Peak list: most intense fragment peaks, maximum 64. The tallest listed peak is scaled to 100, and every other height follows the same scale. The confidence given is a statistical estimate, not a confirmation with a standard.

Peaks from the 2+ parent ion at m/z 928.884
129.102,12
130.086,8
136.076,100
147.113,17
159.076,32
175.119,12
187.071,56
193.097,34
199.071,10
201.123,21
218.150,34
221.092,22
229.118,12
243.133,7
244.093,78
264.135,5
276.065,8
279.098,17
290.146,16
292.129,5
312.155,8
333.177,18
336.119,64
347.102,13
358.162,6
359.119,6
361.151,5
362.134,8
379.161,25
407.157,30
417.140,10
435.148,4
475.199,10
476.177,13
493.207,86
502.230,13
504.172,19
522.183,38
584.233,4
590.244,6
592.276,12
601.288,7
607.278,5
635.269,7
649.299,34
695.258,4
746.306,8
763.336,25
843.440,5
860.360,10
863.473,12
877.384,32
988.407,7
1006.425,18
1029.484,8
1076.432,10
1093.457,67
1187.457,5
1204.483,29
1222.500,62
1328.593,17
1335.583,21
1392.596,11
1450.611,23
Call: N[Deamidated]AGYDIESENNGVC[Carbamidomethyl]DAK (prob. 99%)
Modifications: deamidation on N1 and carbamidomethylation on C14
Formula: C74H113N21O33S
Explained intensity: 86%
Species: Spodoptera frugiperda
Peak assignments:
y1-H2O: 129.102
y1-NH3: 130.086
Imm-Y: 136.076
y1: 147.113
a2: 159.076
b2: 187.071
int. GY-CO: 193.097
y2-NH3: 201.123
y2: 218.150
int. GY: 221.092
int. DI: 229.118
int. IE: 243.133
b3: 244.093
int. C[Carbamidomethyl]D: 276.065
int. YD: 279.098
int. AGY: 292.129
y3: 333.177
int. GYD: 336.119
int. C[Carbamidomethyl]DA: 347.102
int. DIE: 358.162
a4: 379.161
b4: 407.157
y4-H2O: 475.199
y4-NH3: 476.177
y4: 493.207
b5-H2O: 504.172
b5: 522.183
y5: 592.276
b6: 635.269
y6: 649.299
b7-H2O: 746.306
y7: 763.336
y8-NH3: 860.360
y8: 877.384
y9-H2O: 988.407
y9: 1006.425
y10: 1093.457
y11-H2O: 1204.483
y11: 1222.500
y12: 1335.583
y13: 1450.611

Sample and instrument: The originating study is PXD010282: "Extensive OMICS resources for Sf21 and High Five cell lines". The study covers Spodoptera frugiperda and Trichoplusia ni. Experimental condition: strain: Sf21; material: cells; extract: tryptic peptides, high pH reversed-phase prefractionated; method: MaxQuant Andromeda peak list, HCD FTMS. Digested with trypsin. Fragment m/z values are singly charged equivalents where a charge could be assigned, and as recorded otherwise.